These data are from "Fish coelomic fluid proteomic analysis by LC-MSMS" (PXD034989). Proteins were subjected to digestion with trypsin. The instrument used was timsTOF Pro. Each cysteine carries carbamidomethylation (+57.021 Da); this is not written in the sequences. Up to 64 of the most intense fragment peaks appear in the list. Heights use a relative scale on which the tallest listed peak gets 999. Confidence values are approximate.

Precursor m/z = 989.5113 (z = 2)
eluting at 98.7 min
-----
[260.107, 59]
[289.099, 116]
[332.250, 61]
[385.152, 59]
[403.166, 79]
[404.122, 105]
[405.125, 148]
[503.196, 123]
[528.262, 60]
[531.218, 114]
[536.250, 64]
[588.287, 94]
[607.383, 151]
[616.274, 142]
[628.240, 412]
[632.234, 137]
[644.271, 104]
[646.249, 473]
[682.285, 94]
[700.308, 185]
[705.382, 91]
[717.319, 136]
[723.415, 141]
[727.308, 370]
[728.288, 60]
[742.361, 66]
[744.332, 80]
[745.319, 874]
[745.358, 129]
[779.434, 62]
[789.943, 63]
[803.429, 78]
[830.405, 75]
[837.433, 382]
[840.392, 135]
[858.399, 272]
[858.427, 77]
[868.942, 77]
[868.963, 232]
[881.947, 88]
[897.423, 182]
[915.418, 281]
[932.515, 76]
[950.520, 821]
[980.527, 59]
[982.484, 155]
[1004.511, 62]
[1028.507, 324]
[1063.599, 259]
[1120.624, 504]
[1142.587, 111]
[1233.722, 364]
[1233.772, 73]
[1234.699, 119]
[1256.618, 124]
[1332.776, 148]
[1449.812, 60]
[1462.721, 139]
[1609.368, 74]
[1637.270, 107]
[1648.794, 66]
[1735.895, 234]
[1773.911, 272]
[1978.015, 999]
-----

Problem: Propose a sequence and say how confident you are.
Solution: EICQDVLGLLDDYLIAK (confidence 0.99)

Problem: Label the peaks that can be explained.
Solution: 607.383 y5 | 837.433 y7 | 950.520 y8 | 1063.599 y9 | 1120.624 y10 | 1233.722 y11 | 1332.776 y12 | 1735.895 y15 | 403.166 b3 | 531.218 b4 | 646.249 b5 | 745.319 b6 | 858.399 b7 | 915.418 b8 | 1028.507 b9 | 1256.618 b11 | 705.382 y6-17 | 932.515 y8-18 | 779.434 y14-18(2+) | 385.152 b3-18 | 628.240 b5-18 | 727.308 b6-18 | 728.288 b6-17 | 840.392 b7-18 | 897.423 b8-18 | 717.319 a6 | 830.405 a7 | 1978.015 parent | 404.122 int(CQD)